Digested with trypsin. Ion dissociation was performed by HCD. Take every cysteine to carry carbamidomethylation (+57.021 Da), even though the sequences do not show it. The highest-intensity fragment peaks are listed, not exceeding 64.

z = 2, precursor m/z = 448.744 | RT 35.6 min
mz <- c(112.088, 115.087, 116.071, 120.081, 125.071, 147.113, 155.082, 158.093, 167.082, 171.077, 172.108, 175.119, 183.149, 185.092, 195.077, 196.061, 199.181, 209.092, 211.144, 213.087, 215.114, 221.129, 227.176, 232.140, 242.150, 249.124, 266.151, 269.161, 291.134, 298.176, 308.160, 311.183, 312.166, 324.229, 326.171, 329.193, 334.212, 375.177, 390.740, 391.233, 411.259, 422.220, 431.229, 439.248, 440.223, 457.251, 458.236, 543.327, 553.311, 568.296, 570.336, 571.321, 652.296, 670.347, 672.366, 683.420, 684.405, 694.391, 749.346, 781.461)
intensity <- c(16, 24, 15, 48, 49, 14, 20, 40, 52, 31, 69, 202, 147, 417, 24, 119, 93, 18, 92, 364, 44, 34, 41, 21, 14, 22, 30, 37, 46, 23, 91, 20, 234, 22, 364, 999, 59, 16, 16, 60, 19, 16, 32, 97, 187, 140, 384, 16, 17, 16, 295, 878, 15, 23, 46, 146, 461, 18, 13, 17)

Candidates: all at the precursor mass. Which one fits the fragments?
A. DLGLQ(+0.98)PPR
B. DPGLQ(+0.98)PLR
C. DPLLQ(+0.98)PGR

C fits best. Compare the matched b and y ions: 3 for A, 5 for B and 11 for C.

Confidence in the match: 0.99
Ion assignments: 329.193: y3, 571.321: y5, 684.405: y6, 185.092: a2, 458.236: y4, 213.087: b2, 326.171: b3, 312.166: y3-NH3, 175.119: y1, 440.223: y4-H2O, 183.149: internal PL-CO, 199.181: internal LL-CO, 211.144: internal PL, 308.160: b3-H2O, 391.233: y7 2+, 215.114: y2-NH3, 227.176: internal LL, 158.093: y1-NH3, 195.077: b2-H2O, 298.176: a3, 324.229: internal PLL, 232.140: y2, 311.183: y3-H2O, 155.082: internal PG, 781.461: y7, 112.088: Imm-R-NH3, 568.296: b5